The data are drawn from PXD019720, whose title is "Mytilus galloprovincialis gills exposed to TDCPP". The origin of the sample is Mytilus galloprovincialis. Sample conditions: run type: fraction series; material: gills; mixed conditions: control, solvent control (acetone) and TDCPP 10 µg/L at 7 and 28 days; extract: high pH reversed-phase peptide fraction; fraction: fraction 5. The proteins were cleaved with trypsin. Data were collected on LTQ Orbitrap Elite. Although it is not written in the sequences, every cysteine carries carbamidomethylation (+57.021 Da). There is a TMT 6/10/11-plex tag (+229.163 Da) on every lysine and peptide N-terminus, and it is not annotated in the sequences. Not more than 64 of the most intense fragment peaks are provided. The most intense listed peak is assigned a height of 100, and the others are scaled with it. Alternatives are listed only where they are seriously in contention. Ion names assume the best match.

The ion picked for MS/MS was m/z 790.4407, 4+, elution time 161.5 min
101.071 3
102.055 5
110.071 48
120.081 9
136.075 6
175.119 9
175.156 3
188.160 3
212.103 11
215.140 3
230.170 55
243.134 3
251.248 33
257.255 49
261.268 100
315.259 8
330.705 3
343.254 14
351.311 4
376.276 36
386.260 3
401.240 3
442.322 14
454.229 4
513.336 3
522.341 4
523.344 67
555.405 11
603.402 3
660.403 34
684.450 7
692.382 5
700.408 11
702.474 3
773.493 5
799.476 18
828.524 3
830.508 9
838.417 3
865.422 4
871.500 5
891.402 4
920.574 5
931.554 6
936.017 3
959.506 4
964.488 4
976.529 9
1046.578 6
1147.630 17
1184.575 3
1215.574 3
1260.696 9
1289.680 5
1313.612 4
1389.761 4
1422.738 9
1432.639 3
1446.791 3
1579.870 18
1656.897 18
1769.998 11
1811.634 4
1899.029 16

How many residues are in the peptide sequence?
Length: 21 residues.

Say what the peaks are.
376.276  y1
523.344  y2
660.403  y3
330.705  y3 2+
773.493  y4
830.508  y5
931.554  y6
1046.578  y7
1147.630  y8
1389.761  y10
343.254  b1
442.322  b2
555.405  b3
684.450  b4
799.476  b5
959.506  b6
1656.897  b10
1769.998  b11
1899.029  b12
315.259  a1
1579.870  precursor 2+
212.103  int PN
215.140  int IT
243.134  int LE
454.229  int EPNI
102.055  immonium E
110.071  immonium H
120.081  immonium F
230.170  whole tag

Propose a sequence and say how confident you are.
IVLEDCKEPNIEITDTGLHFK
Reliability: 99%
Other contenders: none

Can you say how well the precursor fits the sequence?
theoretical_mz=790.4398; error=+1.1 ppm.

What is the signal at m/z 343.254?
Peak at m/z 343.254, assigned b1: the first residue (I), charge 1+.